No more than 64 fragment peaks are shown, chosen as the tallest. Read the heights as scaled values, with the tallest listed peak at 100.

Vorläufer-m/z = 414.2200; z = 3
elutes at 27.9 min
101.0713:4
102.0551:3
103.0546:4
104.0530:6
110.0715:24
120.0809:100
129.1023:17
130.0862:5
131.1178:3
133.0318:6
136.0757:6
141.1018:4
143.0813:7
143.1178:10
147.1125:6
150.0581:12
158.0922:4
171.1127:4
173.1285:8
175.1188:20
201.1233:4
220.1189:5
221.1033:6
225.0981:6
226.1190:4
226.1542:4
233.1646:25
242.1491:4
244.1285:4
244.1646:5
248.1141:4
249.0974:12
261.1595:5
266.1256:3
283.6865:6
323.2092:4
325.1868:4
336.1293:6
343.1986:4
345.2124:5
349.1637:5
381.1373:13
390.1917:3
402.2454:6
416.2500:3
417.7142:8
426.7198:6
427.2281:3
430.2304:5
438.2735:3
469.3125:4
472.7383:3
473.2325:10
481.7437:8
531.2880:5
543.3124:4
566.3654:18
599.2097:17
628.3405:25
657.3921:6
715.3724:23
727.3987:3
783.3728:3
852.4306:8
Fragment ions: 175.1188 (y1 +R), 402.2454 (y3 +QV), 531.2880 (y4 +E), 628.3405 (y5 +P), 715.3724 (y6 +S), 852.4306 (y7 +H), 426.7198 (y7(2+)), 261.1595 (b2 +FL), 158.0922 (y1-NH3), 417.7142 (y7-H2O(2+)), 481.7437 (y8-H2O(2+)), 233.1646 (a2), 225.0981 (HS internal), 242.1491 (LQ internal), 266.1256 (QH internal), 101.0713 (Q immonium), 102.0551 (E immonium), 110.0715 (H immonium), 120.0809 (F immonium)
Top candidate: FLQHSPEQVR [secure]
Theoretical neutral mass: 1239.6360 Da
Matched intensity: 51%
Bonds covered: 7 of 9
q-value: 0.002
Measured neutral mass: 1239.638 Da
Termini: one end was not made by the enzyme
Order not shown by the fragments: F1-L2, Q8-V9

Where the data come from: The sample analysed here came from Drosophila melanogaster. Cleavage enzyme: trypsin. Tandem mass spectra were obtained on Q Exactive by means of HCD fragmentation.